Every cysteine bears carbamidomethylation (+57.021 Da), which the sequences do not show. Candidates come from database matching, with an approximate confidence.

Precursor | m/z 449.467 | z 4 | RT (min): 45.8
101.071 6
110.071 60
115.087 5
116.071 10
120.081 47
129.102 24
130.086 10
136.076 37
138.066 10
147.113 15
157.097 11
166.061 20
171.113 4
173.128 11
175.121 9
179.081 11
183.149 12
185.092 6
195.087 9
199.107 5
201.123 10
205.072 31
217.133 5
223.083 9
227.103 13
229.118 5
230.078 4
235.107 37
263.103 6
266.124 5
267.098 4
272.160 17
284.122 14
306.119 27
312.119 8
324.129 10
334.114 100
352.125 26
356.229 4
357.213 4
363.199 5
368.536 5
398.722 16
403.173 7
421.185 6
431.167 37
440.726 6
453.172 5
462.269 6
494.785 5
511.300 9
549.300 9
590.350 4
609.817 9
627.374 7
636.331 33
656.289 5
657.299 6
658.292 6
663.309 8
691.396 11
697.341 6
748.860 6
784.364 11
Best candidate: SPNDYDDHQVLHQVK (99%)
Formula: C77H115N23O27
Calculated monoisotopic mass: 1793.8333 Da
Backbone bonds with an ion: 7 of 14
Measured neutral mass: 1793.839 Da
Stretches of unproven order: S1-P2, D4-Y5, H8-L11, H12-V14
What each peak is:
immonium Q 101.071
immonium H 110.071
y1-H2O+ 129.102
y1-NH3+ 130.086
immonium Y 136.076
y1+ 147.113
a2+ 157.097
b2+ 185.092
y3-H2O+ 356.229
y3-NH3+ 357.213
y9+++ 368.536
y8++ 494.785
y4+ 511.300
y10++ 609.817
y12++ 748.860

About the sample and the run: The protease here was trypsin. Fragmentation by HCD.